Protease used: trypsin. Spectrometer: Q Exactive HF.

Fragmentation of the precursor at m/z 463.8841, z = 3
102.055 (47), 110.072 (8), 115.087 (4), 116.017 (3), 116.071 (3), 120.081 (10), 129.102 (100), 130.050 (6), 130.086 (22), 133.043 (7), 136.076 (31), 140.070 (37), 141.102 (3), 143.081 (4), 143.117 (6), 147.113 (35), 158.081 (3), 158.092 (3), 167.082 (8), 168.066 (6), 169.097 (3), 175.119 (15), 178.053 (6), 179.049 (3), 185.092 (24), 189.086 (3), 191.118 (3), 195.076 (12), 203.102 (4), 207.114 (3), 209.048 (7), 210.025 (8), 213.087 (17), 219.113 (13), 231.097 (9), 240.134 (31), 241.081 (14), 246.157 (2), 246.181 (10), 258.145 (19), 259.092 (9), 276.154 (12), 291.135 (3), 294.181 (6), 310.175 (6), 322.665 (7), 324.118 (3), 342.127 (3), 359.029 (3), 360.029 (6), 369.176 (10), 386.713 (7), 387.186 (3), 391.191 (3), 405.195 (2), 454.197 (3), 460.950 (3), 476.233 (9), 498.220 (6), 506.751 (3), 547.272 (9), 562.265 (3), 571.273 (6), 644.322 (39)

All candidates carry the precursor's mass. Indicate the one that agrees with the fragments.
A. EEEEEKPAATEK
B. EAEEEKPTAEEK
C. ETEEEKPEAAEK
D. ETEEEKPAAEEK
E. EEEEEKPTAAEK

Candidate D. Matches among the b and y ions: 3 for A, 5 for B, 7 for C, 10 for D and 3 for E.

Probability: 99%
Assigned peaks:
147.113 → y1
276.154 → y2
405.195 → y3
203.102 → y3(2+)
476.233 → y4
547.272 → y5
644.322 → y6
322.665 → y6(2+)
386.713 → y7(2+)
231.097 → b2
129.102 → y1-H2O
130.086 → y1-NH3
258.145 → y2-H2O
387.186 → y3-H2O
506.751 → y9-H2O(2+)
571.273 → y10-H2O(2+)
213.087 → b2-H2O
342.127 → b3-H2O
102.055 → a1
240.134 → internal PAA
369.176 → internal PAAE
498.220 → internal PAAEE